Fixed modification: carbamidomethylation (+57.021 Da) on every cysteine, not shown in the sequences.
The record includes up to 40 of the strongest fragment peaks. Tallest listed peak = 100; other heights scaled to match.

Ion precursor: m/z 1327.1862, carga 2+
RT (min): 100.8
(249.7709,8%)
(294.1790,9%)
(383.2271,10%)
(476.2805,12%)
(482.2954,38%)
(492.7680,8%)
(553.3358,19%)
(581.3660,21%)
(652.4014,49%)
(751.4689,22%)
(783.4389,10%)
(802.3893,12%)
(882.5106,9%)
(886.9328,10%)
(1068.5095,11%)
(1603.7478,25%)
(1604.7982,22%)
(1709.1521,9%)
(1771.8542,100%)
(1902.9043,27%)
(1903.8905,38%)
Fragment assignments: y(4) = 476.2805; y(10) = 1068.5095; y(15)^2 = 802.3893; y(17) = 1771.8542; y(18) = 1902.9043; b(5) = 482.2954; b(6) = 581.3660; b(7) = 652.4014; b(8) = 751.4689; b(9) = 882.5106; internal PLTA = 383.2271; internal PLTAVA = 553.3358
Proposed peptides:
- VPLTAVAVMPAPHTSITMASSDSTLR - 90%
Precursor error: -1.4 ppm; Matched intensity: 70%; Cleavages seen: 8 of 25; From protein: WD repeat-containing protein 81 (WDR81, Q562E7); Location: 1740-1765; Measured neutral mass: 2652.358 Da; Order taken from the database: V1-A5, P10-A11, P12-I16, T17-D22, S23-R26

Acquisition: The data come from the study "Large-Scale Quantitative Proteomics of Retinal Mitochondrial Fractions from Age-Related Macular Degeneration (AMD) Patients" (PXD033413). The sample was taken from Homo sapiens. RPE pellets freeze/thawed, differential centrifugation to organelle-enriched fraction; surfactant cocktail extraction, precipitation, on-pellet tryptic digestion; nano-LC (65 cm C18, 180 min) Orbitrap Fusion Lumos DDA, HCD, 240k MS1 (IonStar label-free). The digest was prepared with trypsin. Instrument of acquisition: Orbitrap Fusion Lumos.